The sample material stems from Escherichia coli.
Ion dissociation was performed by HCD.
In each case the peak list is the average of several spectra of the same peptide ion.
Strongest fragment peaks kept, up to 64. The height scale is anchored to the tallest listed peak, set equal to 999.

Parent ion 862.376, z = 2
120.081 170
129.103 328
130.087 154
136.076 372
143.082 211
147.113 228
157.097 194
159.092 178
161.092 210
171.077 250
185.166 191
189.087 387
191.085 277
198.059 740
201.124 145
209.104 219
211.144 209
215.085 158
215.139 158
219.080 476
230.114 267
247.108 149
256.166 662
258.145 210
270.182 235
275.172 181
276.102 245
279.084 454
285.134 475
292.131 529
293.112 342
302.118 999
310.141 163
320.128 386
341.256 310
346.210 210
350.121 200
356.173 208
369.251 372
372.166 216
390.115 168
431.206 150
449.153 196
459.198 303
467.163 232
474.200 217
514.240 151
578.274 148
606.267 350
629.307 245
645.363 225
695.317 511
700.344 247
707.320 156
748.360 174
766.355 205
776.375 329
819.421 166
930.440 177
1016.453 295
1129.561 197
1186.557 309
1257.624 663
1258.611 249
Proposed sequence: STMM(+15.99)AGLSYAHFTQY 0.99
Formula: C76H110N18O24S2
Calculated mass: 1722.7382 Da
Matched intensity: 42%
Backbone bonds with an ion: 8 of 14
Protein: MltA-interacting protein (mipA, P0A908)
Position in protein: 107-121
Organism: Escherichia coli
Assignments:
120.081 170 immonium F
129.103 328 unassigned
130.087 154 unassigned
136.076 372 immonium Y
143.082 211 unassigned
147.113 228 unassigned
157.097 194 unassigned
159.092 178 unassigned
161.092 210 a2
171.077 250 b2-H2O
185.166 191 unassigned
189.087 387 b2
191.085 277 unassigned
198.059 740 unassigned
201.124 145 unassigned
209.104 219 unassigned
211.144 209 unassigned
215.085 158 unassigned
215.139 158 unassigned
219.080 476 unassigned
230.114 267 unassigned
247.108 149 unassigned
256.166 662 unassigned
258.145 210 internal GLS
270.182 235 unassigned
275.172 181 unassigned
276.102 245 internal M(+15.99)AG
279.084 454 unassigned
285.134 475 unassigned
292.131 529 a3
293.112 342 y2-NH3
302.118 999 b3-H2O
310.141 163 y2
320.128 386 b3
341.256 310 unassigned
346.210 210 unassigned
350.121 200 internal MM(+15.99)A
356.173 208 internal AHF
369.251 372 unassigned
372.166 216 internal YAH
390.115 168 unassigned
431.206 150 unassigned
449.153 196 b4-H2O
459.198 303 internal SYAH
467.163 232 b4
474.200 217 b5-CH4SO
514.240 151 internal HFTQ
578.274 148 unassigned
606.267 350 unassigned
629.307 245 y11(2+)
645.363 225 unassigned
695.317 511 y5
700.344 247 unassigned
707.320 156 unassigned
748.360 174 unassigned
766.355 205 y6
776.375 329 unassigned
819.421 166 unassigned
930.440 177 unassigned
1016.453 295 y8
1129.561 197 unassigned
1186.557 309 y10
1257.624 663 unassigned
1258.611 249 unassigned